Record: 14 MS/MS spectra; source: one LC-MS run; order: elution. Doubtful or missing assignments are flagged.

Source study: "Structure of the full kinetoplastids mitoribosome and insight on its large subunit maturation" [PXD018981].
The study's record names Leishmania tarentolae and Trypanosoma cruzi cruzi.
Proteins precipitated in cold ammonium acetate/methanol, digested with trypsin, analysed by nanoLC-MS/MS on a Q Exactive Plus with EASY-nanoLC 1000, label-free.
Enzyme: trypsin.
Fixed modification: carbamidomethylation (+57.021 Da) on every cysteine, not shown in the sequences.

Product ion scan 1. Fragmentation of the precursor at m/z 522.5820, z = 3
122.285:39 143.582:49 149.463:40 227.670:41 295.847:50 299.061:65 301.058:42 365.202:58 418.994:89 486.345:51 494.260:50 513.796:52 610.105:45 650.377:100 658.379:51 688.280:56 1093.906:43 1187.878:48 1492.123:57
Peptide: ARHLTAMPHDECK
Reliability: 0.90
Other candidates: nothing close
Error: +0.2 ppm
Backbone bonds with an ion: 3 of 12
Residues whose order the peaks leave open: A1-H3, L4-A6, M7-P8, H9-K13
Labelled peaks:
365.202 → b3
650.377 → b6
688.280 → y5

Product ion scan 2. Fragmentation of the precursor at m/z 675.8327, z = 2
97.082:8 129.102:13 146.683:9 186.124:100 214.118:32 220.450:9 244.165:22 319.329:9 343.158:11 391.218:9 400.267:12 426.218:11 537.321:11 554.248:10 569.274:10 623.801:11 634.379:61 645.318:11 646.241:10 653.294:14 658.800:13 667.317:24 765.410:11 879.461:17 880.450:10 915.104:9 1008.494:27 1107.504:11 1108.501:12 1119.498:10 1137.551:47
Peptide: NVEENMPHRPK
Reliability: 0.99
Other candidates: nothing close
Error: -0.1 ppm
Backbone bonds with an ion: 8 of 10
Residues whose order the peaks leave open: N1-V2, P10-K11
Labelled peaks:
129.102 → y1-H2O
186.124 → a2
214.118 → b2
244.165 → y2
343.158 → b3
391.218 → int PHR
400.267 → y3
537.321 → y4
554.248 → b9 2+
569.274 → y9 2+
634.379 → y5
667.317 → precursor-NH3 2+
765.410 → y6
879.461 → y7
1008.494 → y8
1107.504 → b9
1108.501 → b9 isotope
1137.551 → y9

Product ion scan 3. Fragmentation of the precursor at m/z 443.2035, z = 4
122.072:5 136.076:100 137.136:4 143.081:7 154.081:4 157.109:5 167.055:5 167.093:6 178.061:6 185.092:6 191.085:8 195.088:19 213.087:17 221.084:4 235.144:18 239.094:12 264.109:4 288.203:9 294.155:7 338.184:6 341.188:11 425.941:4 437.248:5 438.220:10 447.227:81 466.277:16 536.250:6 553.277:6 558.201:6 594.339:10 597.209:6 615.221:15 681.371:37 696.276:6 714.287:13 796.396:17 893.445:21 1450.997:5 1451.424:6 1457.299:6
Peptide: YVGHSMSDPDSQYRK
Reliability: 0.90
Other candidates: nothing close
Error: +0.6 ppm
Backbone bonds with an ion: 6 of 14
Residues whose order the peaks leave open: V2-D8, Y13-K15
Labelled peaks:
136.076 → immonium Y
167.093 → int GH-CO
185.092 → int DP-CO
195.088 → int GH
213.087 → int DP
235.144 → a2
294.155 → int VGH
341.188 → y5 2+
438.220 → y7-H2O 2+
447.227 → y7 2+
466.277 → y3
536.250 → y14 3+
594.339 → y4
681.371 → y5
796.396 → y6
893.445 → y7

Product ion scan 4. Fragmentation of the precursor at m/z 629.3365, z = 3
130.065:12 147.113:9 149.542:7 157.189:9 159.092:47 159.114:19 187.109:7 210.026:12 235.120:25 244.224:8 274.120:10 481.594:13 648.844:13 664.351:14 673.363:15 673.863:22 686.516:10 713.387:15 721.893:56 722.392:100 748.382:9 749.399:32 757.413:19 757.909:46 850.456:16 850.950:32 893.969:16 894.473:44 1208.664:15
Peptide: VSWAPHTTEKKQGAFAK
Reliability: 0.90
Other candidates: nothing close
Error: +1.6 ppm
Backbone bonds with an ion: 7 of 16
Organism: Trypanosoma cruzi
Residues whose order the peaks leave open: T7-A16
Labelled peaks:
147.113 → y1
159.092 → immonium W
159.114 → a2
187.109 → b2
673.363 → y12 2+
673.863 → y12 2+ isotope
713.387 → y13-NH3 2+
721.893 → y13 2+
757.413 → y14 2+
850.456 → y15 2+
893.969 → y16 2+
1208.664 → y11

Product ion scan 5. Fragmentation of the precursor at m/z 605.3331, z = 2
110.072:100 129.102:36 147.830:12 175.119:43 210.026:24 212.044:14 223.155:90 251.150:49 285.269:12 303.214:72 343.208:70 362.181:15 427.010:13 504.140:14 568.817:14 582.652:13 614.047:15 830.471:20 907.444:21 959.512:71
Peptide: HIEDAILDKR
Reliability: 0.90
Other candidates: nothing close
Error: +0.3 ppm
Backbone bonds with an ion: 4 of 9
Residues whose order the peaks leave open: H1-I2, D4-D8
Labelled peaks:
110.072 → immonium H
175.119 → y1
223.155 → a2
251.150 → b2
303.214 → y2
362.181 → b3-H2O
830.471 → y7
907.444 → b8
959.512 → y8

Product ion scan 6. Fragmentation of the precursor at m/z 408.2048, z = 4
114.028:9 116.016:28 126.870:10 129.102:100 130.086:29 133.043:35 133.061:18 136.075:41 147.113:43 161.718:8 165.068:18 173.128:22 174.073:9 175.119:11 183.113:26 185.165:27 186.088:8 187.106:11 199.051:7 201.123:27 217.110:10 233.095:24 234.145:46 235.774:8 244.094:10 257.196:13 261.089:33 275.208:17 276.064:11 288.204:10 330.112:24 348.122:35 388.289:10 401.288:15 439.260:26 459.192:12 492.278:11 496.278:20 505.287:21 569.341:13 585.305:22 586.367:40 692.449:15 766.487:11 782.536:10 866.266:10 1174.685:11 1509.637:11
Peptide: MESLCDQSYKLKK
Reliability: 0.99
Other candidates: nothing close
Error: -0.1 ppm
Backbone bonds with an ion: 8 of 12
Residues whose order the peaks leave open: M1-E2, D6-Q7, S8-K10
Labelled peaks:
129.102 → y1-H2O
130.086 → y1-NH3
133.043 → immonium C(cam)
136.075 → immonium Y
147.113 → y1
233.095 → a2
257.196 → y2-H2O
261.089 → b2
275.208 → y2
330.112 → b3-H2O
348.122 → b3
388.289 → y3
439.260 → y7-NH3 2+
492.278 → int SYKL
496.278 → y8-H2O 2+
505.287 → y8 2+
585.305 → y9 2+
766.487 → y6

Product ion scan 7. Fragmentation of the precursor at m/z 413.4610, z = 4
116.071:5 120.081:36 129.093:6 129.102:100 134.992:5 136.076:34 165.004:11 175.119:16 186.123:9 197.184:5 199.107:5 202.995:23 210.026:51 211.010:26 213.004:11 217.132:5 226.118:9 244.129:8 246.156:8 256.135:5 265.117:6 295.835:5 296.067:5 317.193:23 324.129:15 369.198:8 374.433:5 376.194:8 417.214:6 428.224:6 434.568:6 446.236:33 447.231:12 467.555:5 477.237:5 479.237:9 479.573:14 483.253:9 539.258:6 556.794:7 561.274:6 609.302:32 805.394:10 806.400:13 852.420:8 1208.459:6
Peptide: SKGEHFLDKYEAAR
Reliability: 0.99
Other candidates: nothing close
Error: -0.8 ppm
Backbone bonds with an ion: 11 of 13
Residues whose order the peaks leave open: S1-K2, G3-E4
Labelled peaks:
120.081 → immonium F
136.076 → immonium Y
175.119 → y1
199.107 → b2-NH3
246.156 → y2
317.193 → y3
324.129 → int GEH
369.198 → y6 2+
417.214 → y10 3+
428.224 → y4-H2O
446.236 → y4
479.237 → y12 3+
479.573 → y12 3+ isotope
483.253 → y8 2+
539.258 → b5
556.794 → y9 2+
609.302 → y5
852.420 → y7

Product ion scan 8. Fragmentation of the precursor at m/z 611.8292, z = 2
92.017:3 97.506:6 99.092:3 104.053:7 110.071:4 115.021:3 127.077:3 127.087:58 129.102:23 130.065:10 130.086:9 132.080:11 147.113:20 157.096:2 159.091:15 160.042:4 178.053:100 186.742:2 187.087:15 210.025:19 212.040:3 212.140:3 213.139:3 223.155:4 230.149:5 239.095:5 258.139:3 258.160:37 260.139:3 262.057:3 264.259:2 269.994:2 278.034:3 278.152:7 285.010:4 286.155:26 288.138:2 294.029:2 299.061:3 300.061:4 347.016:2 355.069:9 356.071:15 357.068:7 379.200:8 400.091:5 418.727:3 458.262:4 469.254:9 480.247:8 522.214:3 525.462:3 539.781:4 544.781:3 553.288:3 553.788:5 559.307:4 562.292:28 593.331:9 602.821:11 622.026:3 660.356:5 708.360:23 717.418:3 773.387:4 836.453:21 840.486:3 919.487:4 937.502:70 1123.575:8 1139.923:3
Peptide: VWTKDLTTMK
Reliability: 0.99
Other candidates: nothing close
Error: +0.9 ppm
Backbone bonds with an ion: 9 of 9
Residues whose order the peaks leave open: none
Labelled peaks:
104.053 → immonium M
129.102 → y1-H2O
130.086 → y1-NH3
147.113 → y1
159.091 → immonium W
212.140 → int TK-H2O
230.149 → int TK
258.160 → a2
278.152 → y2
286.155 → b2
379.200 → y3
418.727 → y7 2+
458.262 → int TKDL
469.254 → y8 2+
480.247 → y4
553.288 → y9-H2O 2+
562.292 → y9 2+
593.331 → y5
602.821 → precursor-H2O 2+
708.360 → y6
836.453 → y7
919.487 → y8-H2O
937.502 → y8
1123.575 → y9

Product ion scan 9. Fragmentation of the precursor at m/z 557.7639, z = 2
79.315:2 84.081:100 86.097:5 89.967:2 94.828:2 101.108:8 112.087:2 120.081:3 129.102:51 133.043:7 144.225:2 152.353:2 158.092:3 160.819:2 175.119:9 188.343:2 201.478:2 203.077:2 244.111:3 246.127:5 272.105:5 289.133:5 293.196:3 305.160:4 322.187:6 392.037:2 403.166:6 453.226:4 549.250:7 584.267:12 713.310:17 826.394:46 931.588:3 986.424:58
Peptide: KCLEMMFR
Reliability: 0.99
Other candidates: nothing close
Error: -0.1 ppm
Backbone bonds with an ion: 7 of 7
Residues whose order the peaks leave open: none
Labelled peaks:
84.081 → immonium K-NH3
86.097 → immonium L/I
101.108 → a1
112.087 → immonium R-NH3
120.081 → immonium F
133.043 → immonium C(cam)
158.092 → y1-NH3
175.119 → y1
272.105 → b2-NH3
289.133 → b2
305.160 → y2-NH3
322.187 → y2
403.166 → int CLE
453.226 → y3
549.250 → precursor-NH3 2+
584.267 → y4
713.310 → y5
826.394 → y6
986.424 → y7

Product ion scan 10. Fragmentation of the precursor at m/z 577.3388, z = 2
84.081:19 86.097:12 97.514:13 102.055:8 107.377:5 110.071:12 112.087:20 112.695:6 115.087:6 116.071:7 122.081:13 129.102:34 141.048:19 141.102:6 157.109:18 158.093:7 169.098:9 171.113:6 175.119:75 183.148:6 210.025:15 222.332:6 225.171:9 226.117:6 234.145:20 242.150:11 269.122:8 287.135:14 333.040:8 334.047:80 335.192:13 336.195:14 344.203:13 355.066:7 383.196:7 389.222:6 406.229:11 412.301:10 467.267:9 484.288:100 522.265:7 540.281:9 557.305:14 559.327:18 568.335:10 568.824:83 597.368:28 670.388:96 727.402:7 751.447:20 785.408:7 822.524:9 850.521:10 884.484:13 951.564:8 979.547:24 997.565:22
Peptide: RLVDLPGVER
Reliability: 0.99
Other candidates: nothing close
Error: +1.3 ppm
Backbone bonds with an ion: 8 of 9
Residues whose order the peaks leave open: P6-G7
Labelled peaks:
86.097 → immonium L/I
102.055 → immonium E
112.087 → immonium R-NH3
157.109 → y1-H2O
158.093 → y1-NH3
175.119 → y1
287.135 → y2-NH3
467.267 → b4-NH3
484.288 → b4
540.281 → y5-NH3
557.305 → y5
568.335 → precursor-H2O 2+
568.824 → precursor-NH3 2+
597.368 → b5
670.388 → y6
751.447 → b7
785.408 → y7
822.524 → a8
850.521 → b8
884.484 → y8
951.564 → a9
979.547 → b9
997.565 → y9

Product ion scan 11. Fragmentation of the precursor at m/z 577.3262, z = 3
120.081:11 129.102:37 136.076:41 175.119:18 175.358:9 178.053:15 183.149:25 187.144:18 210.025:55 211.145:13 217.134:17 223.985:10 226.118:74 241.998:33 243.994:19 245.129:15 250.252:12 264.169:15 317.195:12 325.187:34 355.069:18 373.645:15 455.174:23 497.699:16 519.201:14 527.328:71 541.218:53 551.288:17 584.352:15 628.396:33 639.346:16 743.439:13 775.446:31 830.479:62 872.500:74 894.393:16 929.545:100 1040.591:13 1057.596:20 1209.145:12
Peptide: AKYTSPPLPFTPLAAR
Reliability: 0.75
Other candidates: AKYTSPPIPFTPLAAR (0.15)
The sequence fits with Ile and with Leu.
Labelled peaks for the first candidate:
120.081 → immonium F
136.076 → immonium Y
175.119 → y1
264.169 → y5 2+
317.195 → y3
527.328 → y5
551.288 → b5
775.446 → y7
872.500 → y8

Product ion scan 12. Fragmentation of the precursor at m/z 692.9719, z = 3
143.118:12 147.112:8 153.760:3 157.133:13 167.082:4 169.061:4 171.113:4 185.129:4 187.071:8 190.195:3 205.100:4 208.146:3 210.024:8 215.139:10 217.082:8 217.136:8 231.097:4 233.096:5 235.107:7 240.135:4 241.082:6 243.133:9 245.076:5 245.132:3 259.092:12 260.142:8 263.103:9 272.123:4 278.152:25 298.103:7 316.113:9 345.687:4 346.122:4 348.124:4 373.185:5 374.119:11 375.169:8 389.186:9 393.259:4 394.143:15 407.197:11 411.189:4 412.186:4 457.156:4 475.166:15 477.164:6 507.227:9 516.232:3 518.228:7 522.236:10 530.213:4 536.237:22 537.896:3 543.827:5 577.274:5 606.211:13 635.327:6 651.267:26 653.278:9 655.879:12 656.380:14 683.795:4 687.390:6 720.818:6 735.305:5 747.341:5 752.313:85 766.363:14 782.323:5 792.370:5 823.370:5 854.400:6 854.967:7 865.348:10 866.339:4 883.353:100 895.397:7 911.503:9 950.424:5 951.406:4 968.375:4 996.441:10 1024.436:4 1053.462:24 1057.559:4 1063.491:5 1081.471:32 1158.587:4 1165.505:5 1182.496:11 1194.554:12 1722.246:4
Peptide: MKDFMLEEGIMTDEEMK
Reliability: 0.99
Other candidates: nothing close
Error: +0.7 ppm
Backbone bonds with an ion: 15 of 16
Residues whose order the peaks leave open: M1-K2
Labelled peaks:
143.118 → int GI-CO
147.112 → y1
169.061 → int EG-H2O
171.113 → int GI
187.071 → int EG
205.100 → int MT-CO
215.139 → int LE-CO
217.082 → int TD
217.136 → int ML-CO
231.097 → int EE-CO
233.096 → int MT
235.107 → int DF-CO
241.082 → int EE-H2O
243.133 → int LE
245.076 → int DE
245.132 → int ML
259.092 → int EE
260.142 → b2
263.103 → int DF
278.152 → y2
298.103 → int EEG-H2O
316.113 → int EEG
346.122 → int TDE
348.124 → int MTD
374.119 → int DEE
375.169 → b3
389.186 → y3-H2O
394.143 → int DFM
407.197 → y3
475.166 → int TDEE
477.164 → int MTDE
507.227 → int DFML
518.228 → y4-H2O
522.236 → b4
536.237 → y4
651.267 → y5
653.278 → b5
752.313 → y6
766.363 → b6
865.348 → y7-H2O
866.339 → y7-NH3
883.353 → y7
895.397 → b7
996.441 → y8
1024.436 → b8
1053.462 → y9
1081.471 → b9
1182.496 → y10
1194.554 → b10

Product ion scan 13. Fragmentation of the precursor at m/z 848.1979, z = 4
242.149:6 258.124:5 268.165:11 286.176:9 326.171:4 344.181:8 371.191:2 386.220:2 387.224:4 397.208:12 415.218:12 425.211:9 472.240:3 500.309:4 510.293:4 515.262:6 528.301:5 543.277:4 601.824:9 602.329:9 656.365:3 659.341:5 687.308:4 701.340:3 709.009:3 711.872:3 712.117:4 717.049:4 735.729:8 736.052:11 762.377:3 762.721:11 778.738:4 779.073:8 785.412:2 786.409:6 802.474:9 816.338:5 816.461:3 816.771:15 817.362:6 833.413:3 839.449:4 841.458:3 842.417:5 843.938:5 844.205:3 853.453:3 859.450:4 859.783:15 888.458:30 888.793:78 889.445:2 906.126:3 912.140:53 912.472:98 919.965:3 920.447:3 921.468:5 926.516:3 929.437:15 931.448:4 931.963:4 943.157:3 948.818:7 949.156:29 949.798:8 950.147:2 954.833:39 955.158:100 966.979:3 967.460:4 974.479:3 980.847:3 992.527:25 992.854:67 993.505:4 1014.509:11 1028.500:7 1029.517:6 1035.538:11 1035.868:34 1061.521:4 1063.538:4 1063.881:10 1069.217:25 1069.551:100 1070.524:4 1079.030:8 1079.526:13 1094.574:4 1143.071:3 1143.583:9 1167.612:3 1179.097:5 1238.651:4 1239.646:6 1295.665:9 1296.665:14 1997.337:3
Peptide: AITELQASELEGATIFLREDREDTVLVNTR
Reliability: 0.90
Other candidates: nothing close
Error: +4.4 ppm
Backbone bonds with an ion: 12 of 29
Residues whose order the peaks leave open: A1-I2, E9-L10, G12-E19, R21-D23, T24-R30
Labelled peaks:
268.165 → b3-H2O
286.176 → b3
326.171 → int ITE-H2O
344.181 → int ITE
371.191 → int ELQ
387.224 → a4
397.208 → b4-H2O
415.218 → b4
472.240 → int TELQ
500.309 → a5
510.293 → b5-H2O
515.262 → y9-NH3 2+
528.301 → b5
601.824 → y10 2+
602.329 → y10 2+ isotope
656.365 → b6
659.341 → y11 2+
735.729 → y19 3+
778.738 → y20 3+
779.073 → y20 3+ isotope
802.474 → y7
843.938 → precursor-NH3 4+
859.450 → y22 3+
888.458 → y23 3+
888.793 → y23 3+ isotope
912.140 → y24 3+
912.472 → y24 3+ isotope
954.833 → y25 3+
992.527 → y26 3+
992.854 → y26 3+ isotope
1029.517 → y9-NH3
1035.538 → y27 3+
1035.868 → y27 3+ isotope
1069.217 → y28 3+
1094.574 → b20 2+
1167.612 → y20 2+
1295.665 → b13-H2O

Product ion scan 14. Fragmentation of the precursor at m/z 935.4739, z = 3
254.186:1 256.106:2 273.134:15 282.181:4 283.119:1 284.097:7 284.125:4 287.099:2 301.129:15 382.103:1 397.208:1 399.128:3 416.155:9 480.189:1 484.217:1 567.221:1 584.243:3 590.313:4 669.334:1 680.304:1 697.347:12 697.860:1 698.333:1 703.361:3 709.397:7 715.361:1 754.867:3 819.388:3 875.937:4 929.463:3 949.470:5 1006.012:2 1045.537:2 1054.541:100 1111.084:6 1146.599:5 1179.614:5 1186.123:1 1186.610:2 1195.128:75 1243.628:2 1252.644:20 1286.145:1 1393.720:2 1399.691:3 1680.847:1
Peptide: NWDPAIPLFLEDVDEQGRPPPSVGR
Reliability: 0.99
Other candidates: nothing close
Error: +2.5 ppm
Backbone bonds with an ion: 12 of 24
Residues whose order the peaks leave open: N1-W2, I6-P7, V13-D14, E15-R18, P19-R25
Labelled peaks:
273.134 → a2
282.181 → int PAI
283.119 → b2-H2O
284.097 → b2-NH3
284.125 → int DPA
301.129 → b2
397.208 → int DPAI
399.128 → b3-NH3
416.155 → b3
567.221 → b5-NH3
584.243 → b5
590.313 → y11 2+
680.304 → b6-NH3
709.397 → y7
715.361 → int PLFLED
754.867 → y14 2+
819.388 → y15 2+
875.937 → y16 2+
929.463 → precursor-H2O 3+
949.470 → y17 2+
1006.012 → y18 2+
1045.537 → y19-H2O 2+
1054.541 → b9
1111.084 → y20 2+
1146.599 → y21 2+
1179.614 → y11
1186.123 → y22-H2O 2+
1186.610 → y22-NH3 2+
1195.128 → y22 2+
1243.628 → y23-H2O 2+
1252.644 → y23 2+
1393.720 → y13